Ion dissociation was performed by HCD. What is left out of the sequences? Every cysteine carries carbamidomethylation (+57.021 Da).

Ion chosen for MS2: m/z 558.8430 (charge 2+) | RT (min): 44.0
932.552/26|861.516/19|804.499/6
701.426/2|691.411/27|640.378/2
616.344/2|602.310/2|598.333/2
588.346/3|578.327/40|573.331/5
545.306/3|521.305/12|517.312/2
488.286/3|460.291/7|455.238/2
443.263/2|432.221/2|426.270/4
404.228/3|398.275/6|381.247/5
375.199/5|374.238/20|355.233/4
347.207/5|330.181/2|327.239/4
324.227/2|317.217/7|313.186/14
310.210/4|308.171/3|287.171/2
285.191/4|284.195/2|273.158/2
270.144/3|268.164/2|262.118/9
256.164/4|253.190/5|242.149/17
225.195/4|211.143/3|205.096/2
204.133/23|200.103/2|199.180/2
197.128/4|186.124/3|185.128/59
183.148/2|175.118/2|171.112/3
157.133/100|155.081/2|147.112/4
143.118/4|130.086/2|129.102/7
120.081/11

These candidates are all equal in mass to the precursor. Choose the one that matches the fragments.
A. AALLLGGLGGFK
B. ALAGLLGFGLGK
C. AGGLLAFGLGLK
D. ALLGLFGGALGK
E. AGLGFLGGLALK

Chosen: B (ALAGLLGFGLGK).

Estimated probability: 0.99
Identified fragments: 120.08 [immonium F]; 129.10 [y1-H2O+]; 130.09 [y1-NH3+]; 143.12 [int(GL-CO)]; 147.11 [y1+]; 157.13 [a2+]; 171.11 [int(GL)]; 185.13 [b2+]; 186.12 [y2-H2O+]; 204.13 [y2+]; 205.10 [int(GF)]; 242.15 [int(LAG)]; 256.16 [b3+]; 262.12 [int(GFG)]; 284.20 [int(GLL)]; 285.19 [a4+]; 313.19 [b4+]; 317.22 [y3+]; 355.23 [int(LAGL)]; 374.24 [y4+]; 375.20 [int(LGFG)]; 398.28 [a5+]; 426.27 [b5+]; 521.31 [y5+]; 578.33 [y6+]; 691.41 [y7+]; 804.50 [y8+]; 861.52 [y9+]; 932.55 [y10+]